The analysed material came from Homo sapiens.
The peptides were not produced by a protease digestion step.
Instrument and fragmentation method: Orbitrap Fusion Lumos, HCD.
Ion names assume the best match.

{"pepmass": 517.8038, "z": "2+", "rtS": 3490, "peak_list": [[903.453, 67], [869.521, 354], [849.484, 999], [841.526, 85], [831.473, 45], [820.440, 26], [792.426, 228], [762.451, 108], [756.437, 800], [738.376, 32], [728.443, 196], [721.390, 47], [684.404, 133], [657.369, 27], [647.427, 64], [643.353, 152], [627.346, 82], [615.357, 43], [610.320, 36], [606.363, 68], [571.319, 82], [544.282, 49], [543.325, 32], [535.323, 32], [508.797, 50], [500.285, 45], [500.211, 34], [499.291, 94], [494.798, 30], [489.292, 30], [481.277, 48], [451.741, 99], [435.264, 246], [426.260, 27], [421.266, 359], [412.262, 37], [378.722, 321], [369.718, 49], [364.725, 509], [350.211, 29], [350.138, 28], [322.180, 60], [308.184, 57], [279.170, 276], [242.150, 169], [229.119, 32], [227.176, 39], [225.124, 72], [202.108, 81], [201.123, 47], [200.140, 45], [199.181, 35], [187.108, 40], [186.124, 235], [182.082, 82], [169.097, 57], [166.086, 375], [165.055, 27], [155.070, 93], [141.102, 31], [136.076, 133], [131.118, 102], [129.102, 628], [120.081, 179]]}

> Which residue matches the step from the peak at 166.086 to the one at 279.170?
The separation is 113.084, consistent with leucine or isoleucine (L/I) at residue mass 113.084.

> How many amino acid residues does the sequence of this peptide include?
Residues: 9.

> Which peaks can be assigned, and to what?
y1	166.086
y2	279.170
y5	647.427
y6	762.451
y7	849.484
y8^2	489.292
b2	186.124
b5	544.282
b6	643.353
b6^2	322.180
b7	756.437
b7^2	378.722
b8	869.521
b8^2	435.264
y7-H2O	831.473
b2-NH3	169.097
b7-H2O^2	369.718
b8-H2O^2	426.260
a6	615.357
a7	728.443
a8	841.526
p-H2O^2	508.797
int. IL-CO	199.181
int. IL	227.176
F immonium	120.081

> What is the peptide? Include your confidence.
GKSDRVILF
Match probability: 99%

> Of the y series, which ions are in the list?
y1, y2, y5, y6, y7 and y8.

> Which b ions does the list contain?
b2, b5, b6, b7 and b8.

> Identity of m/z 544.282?
You are looking at b5 at m/z 544.282, which corresponds to the first 5 residues (GKSDR), charge 1+.

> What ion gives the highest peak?
The peak at m/z 849.484 is the ion y7, which here means the last 7 residues (SDRVILF), charge 1+.